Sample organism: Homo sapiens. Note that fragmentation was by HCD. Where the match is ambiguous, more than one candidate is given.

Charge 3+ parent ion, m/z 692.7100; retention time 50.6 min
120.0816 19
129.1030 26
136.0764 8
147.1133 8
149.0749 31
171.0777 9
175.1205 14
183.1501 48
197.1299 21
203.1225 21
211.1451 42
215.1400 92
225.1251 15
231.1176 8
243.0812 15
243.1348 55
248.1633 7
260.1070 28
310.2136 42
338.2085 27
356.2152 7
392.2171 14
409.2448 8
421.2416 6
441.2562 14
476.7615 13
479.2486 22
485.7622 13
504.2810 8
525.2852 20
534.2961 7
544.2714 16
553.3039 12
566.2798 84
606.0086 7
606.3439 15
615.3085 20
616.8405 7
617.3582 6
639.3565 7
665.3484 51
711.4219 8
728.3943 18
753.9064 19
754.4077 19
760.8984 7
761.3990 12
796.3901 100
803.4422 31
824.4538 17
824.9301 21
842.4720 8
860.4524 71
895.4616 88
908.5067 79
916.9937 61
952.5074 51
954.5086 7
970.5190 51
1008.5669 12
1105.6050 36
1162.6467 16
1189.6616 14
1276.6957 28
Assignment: [Acetyl]-SLVLEKMQPLVMVSSGSTK
Confidence: 99%
Alternatives: none in contention
PTMs: acetylation on the N-terminus | Molecular formula: C90H158N22O29S2 | Theoretical neutral mass: 2075.1006 Da | Backbone bonds with an ion: 10 of 18 | From protein: Cingulin (CGN, Q9P2M7) | Taxon: Homo sapiens | Residues whose order the peaks leave open: S1-L2, V3-Q8, P9-L10, G16-S17
Marked peaks: 129.1030 (y1-H2O), 147.1133 (y1), 183.1501 (PL-CO internal), 203.1225 (VM-CO internal), 211.1451 (PL internal), 215.1400 (a2), 225.1251 (b2-H2O), 231.1176 (VM internal), 243.1348 (b2), 248.1633 (y2), 260.1070 (MQ internal), 310.2136 (PLV internal), 392.2171 (y4), 441.2562 (PLVM internal), 479.2486 (y5), 553.3039 (y11²⁺), 566.2798 (y6), 665.3484 (y7), 796.3901 (y8), 895.4616 (y9), 908.5067 (y17-H2O²⁺), 954.5086 (b8-NH3), 1105.6050 (y11)